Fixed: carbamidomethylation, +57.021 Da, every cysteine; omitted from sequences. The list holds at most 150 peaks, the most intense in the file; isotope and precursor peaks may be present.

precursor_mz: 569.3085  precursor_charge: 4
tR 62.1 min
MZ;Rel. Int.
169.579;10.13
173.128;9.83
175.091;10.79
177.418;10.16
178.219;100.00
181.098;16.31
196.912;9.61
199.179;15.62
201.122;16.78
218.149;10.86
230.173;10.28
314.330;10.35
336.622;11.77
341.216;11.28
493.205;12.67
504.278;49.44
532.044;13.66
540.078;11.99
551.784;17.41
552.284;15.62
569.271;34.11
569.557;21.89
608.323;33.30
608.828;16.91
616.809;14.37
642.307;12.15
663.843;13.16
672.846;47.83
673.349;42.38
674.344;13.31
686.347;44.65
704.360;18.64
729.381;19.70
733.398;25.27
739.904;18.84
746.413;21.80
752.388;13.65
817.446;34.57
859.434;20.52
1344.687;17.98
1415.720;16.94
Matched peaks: 173.128 a2 | 201.122 b2 | 218.149 y2 | 504.278 y5 | 551.784 b9^2 | 552.284 b9^2 M+1 | 608.323 b10^2 | 608.828 b10^2 M+1 | 663.843 b11-H2O^2 | 672.846 b11^2 | 673.349 b11^2 M+1 | 686.347 b17^3 | 729.381 b6 | 746.413 y6 | 817.446 y7 | 1344.687 b11
Top hit: LSEKDRMELLEIAK(gg)TNAAK [very high]
Mods: a diglycine remnant of ubiquitin on K14 | Matched intensity: 47%

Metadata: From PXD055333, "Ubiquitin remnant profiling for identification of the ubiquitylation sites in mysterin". The sample originates from Homo sapiens. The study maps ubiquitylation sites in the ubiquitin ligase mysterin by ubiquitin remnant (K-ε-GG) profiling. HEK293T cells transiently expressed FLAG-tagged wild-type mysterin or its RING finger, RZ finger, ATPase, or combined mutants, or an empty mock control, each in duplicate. The sample: strain: HEK293T; material: cells; genotype: mysterin RING finger mutant (H4014N) overexpression; extract: K-ε-GG ubiquitin remnant peptide enrichment. Protein digestion was performed with trypsin. The instrument was Orbitrap Fusion Lumos, and the fragmentation method was HCD.